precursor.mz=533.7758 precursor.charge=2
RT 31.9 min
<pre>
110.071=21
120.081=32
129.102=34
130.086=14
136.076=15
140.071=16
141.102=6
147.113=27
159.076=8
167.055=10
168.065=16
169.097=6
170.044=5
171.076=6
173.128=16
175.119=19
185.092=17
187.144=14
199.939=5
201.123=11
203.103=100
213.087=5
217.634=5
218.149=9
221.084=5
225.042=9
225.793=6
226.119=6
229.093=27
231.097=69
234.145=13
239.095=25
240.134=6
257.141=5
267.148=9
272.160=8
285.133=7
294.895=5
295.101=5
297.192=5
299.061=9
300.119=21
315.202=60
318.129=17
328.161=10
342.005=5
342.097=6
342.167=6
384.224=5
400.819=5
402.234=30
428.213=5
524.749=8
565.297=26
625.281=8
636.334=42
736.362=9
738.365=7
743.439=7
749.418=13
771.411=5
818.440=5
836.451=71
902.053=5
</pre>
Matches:
1. TESLAYSPAK [0.99]
PTMs: none
Elemental formula: C47H75N11O17
Precursor mass error: +2.6 ppm
Share of listed intensity explained: 61%
Bond coverage: 8 of 9
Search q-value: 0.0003
Protein match: DNA-directed RNA polymerase (A0A0F7SNT0)
Organism: Phaffia rhodozyma
Fragment ions: {"147.113": "y1", "218.149": "y2", "315.202": "y3", "402.234": "y4", "565.297": "y5", "636.334": "y6", "749.418": "y7", "836.451": "y8", "231.097": "b2", "318.129": "b3", "129.102": "y1-H2O", "130.086": "y1-NH3", "201.123": "y2-NH3", "297.192": "y3-H2O", "384.224": "y4-H2O", "818.440": "y8-H2O", "213.087": "b2-H2O", "300.119": "b3-H2O", "203.103": "a2", "141.102": "internal PA-CO", "169.097": "internal PA", "185.092": "internal SP", "272.160": "internal SLA", "136.076": "immonium Y"}

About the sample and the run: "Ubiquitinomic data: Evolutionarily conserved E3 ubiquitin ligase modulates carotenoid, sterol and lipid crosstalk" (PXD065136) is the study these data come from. The sample under study is from Phaffia rhodozyma. Peptides were generated by digestion with trypsin. The fragmentation method was HCD, and the measurements were made on Q Exactive HF-X.